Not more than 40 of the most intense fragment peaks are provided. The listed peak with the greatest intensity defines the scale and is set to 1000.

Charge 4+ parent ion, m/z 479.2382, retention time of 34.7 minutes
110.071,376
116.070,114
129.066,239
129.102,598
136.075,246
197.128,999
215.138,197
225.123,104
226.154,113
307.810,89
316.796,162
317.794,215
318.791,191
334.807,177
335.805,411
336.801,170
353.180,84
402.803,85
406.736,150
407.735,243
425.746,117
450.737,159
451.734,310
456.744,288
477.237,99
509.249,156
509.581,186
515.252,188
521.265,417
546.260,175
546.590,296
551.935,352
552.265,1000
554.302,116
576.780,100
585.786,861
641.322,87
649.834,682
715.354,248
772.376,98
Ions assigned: 554.302 is y4, 456.744 is y7²⁺, 521.265 is y8²⁺, 585.786 is y9²⁺, 649.834 is y10²⁺, 715.354 is y11²⁺, 477.237 is y11³⁺, 772.376 is y12²⁺, 515.252 is y12³⁺, 576.780 is y9-H2O²⁺, 641.322 is y10-NH3²⁺, 225.123 is b2-H2O, 353.180 is b3-H2O, 215.138 is a2, 110.071 is imm(H)
Proposed sequence: EIQNMKEEMARHLRE
ID confidence: 99%
Alternatives: none found
Modifications: none; Molecular formula: C78H132N26O26S2; Calculated monoisotopic mass: 1912.9248 Da; Intensity explained: 36%; Cleavages seen: 7 of 14; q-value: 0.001; Protein match: Vimentin (VIM, P08670); Protein positions: 368-382; Species: Homo sapiens; Residues the ladder does not order: E1-Q3, M9-R11, H12-E15

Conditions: Material from Homo sapiens was analysed. Experimental condition: material: tumor tissue; clinical group: clear cell renal cell carcinoma; extract: HLA class II peptides (Tü39 and L243 immunoprecipitation). There was no protease digestion in this experiment. Note that the data were acquired on LTQ Orbitrap with HCD fragmentation.